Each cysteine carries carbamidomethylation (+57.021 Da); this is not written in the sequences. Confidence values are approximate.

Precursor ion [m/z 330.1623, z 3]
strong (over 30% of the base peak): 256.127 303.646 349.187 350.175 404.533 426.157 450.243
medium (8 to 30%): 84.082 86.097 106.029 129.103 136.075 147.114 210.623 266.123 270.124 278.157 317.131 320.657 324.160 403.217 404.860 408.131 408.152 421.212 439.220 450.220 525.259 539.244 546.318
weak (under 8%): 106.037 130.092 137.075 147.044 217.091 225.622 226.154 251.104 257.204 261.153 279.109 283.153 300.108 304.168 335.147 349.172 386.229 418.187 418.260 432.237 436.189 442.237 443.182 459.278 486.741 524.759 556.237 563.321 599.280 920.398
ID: HQCITAMK
Match confidence: 99%
Mods: only the fixed ones | Calculated mass: 987.4630 Da | Mass error: +2.1 ppm | Explained intensity: 41% | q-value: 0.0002 | Protein: Nuclear pore complex protein Nup98-Nup96 (NUP98, P52948) | Species: Homo sapiens
Peak assignments: [(147.114, "y1"), (278.157, "y2"), (349.187, "y3"), (450.243, "y4"), (225.622, "y4 2+"), (563.321, "y5"), (266.123, "b2"), (426.157, "b3"), (539.244, "b4"), (270.124, "b4 2+"), (129.103, "y1-H2O"), (408.152, "b3-H2O"), (324.160, "prec-H2O 3+"), (84.082, "imm. K-NH3"), (86.097, "imm. L/I")]

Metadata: This one is from Homo sapiens. Conditions of this sample: material: induced pluripotent stem cells; strain: 32R1-P32. Proteins were digested with trypsin. Acquired on TripleTOF 5600.